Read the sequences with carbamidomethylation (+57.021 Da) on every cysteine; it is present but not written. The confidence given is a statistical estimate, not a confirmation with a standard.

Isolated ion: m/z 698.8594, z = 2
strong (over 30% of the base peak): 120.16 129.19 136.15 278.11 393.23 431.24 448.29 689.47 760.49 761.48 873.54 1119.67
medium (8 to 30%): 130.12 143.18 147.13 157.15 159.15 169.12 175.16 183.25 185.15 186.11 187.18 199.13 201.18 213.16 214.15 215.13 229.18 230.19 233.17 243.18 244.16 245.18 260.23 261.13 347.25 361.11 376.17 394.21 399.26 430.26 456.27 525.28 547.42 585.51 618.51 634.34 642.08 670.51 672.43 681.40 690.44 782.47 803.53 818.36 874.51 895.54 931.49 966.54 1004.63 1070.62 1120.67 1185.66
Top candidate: YNDMIAAAVTSLK
Confidence: very strong, 99%
Mass error: -1.8 ppm
Matched intensity: 52%
Bond coverage: 11 of 12
Organism: Exaiptasia diaphana
Order taken from the database: Y1-N2
Marked peaks: 129.19 y1-H2O; 147.13 y1; 243.18 y2-NH3; 260.23 y2; 261.13 b2-NH3; 278.11 b2; 347.25 y3; 376.17 b3-NH3; 393.23 b3; 394.21 b3 isotope; 430.26 y4-H2O; 431.24 y4-NH3; 448.29 y4; 547.42 y5; 618.51 y6; 672.43 y7-NH3; 689.47 y7; 690.44 y7 isotope; 760.49 y8; 761.48 y8 isotope; 873.54 y9; 874.51 y9 isotope; 931.49 b9-H2O; 1004.63 y10; 1119.67 y11; 1120.67 y11 isotope

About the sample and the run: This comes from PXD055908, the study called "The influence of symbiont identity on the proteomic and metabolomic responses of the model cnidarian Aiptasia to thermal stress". Sample organism: Exaiptasia diaphana. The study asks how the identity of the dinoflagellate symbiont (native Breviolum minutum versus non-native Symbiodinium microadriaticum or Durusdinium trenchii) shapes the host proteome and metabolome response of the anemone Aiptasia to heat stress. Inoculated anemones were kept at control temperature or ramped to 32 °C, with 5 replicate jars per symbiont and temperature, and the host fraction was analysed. Sample details: material: host tissue fraction (symbionts removed). Protease used: trypsin. Instrument = Orbitrap Fusion Lumos; fragmentation = HCD. Fragments were measured at unit resolution, so match them within 0.5 m/z.